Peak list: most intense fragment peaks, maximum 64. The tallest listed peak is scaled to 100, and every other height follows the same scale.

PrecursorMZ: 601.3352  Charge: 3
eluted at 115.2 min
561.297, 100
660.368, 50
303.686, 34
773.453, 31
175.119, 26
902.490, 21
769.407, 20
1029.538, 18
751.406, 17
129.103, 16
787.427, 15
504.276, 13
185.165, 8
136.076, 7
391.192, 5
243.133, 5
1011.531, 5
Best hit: ESKVTELLELVGLTDR
Estimated probability: 0.99
Elemental formula: C78H136N20O28 | Calculated mass: 1800.9833 Da | Precursor mass error: +0.3 ppm | Explained intensity: 79% | Cleavages seen: 8 of 15 | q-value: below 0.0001 | Stretches of unproven order: E1-L7, T14-D15
Identified fragments:
561.297 → y5
660.368 → y6
773.453 → y7
175.119 → y1
902.490 → y8
769.407 → b7-H2O
1029.538 → b9
787.427 → b7
504.276 → y4
391.192 → y3
243.133 → EL internal
1011.531 → b9-H2O

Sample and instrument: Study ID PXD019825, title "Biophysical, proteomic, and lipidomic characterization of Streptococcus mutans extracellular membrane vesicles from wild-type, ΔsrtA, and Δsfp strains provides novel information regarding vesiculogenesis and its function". This one is from Streptococcus mutans serotype C. Peptides were generated by digestion with trypsin. Instrument: Q Exactive HF.